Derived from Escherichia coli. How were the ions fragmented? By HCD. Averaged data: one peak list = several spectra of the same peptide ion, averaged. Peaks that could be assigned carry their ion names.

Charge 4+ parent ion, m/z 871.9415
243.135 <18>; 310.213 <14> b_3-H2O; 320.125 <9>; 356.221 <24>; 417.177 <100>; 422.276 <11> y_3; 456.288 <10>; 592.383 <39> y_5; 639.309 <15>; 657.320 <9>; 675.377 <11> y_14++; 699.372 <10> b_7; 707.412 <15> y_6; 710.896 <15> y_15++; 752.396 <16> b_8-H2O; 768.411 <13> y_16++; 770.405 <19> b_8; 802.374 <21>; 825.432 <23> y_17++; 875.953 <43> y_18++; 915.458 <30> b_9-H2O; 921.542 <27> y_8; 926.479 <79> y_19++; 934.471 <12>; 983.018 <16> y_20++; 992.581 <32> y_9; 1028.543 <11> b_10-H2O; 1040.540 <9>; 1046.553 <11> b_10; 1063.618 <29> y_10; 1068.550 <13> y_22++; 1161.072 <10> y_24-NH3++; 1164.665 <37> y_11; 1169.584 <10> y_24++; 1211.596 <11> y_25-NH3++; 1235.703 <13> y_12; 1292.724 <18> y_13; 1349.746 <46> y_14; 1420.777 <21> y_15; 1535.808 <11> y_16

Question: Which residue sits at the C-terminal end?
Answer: That is lysine (K).

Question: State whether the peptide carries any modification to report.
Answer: Modifications to report: none.

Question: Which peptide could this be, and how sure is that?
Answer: ITIGGQEAYLTSDGNLTTNDAGGATAATLDGLFKK
Estimated confidence: confident
Lower-ranked matches: none

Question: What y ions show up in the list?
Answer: y3, y5, y6, y8, y9, y10, y11, y12, y13, y14, y15, y16, y17, y18, y19, y20, y22 and y24.

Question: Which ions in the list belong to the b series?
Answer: b7, b8 and b10.

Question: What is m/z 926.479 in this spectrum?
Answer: m/z 926.479: y_19++, the last 19 residues (TTNDAGGATAATLDGLFKK), charge 2+.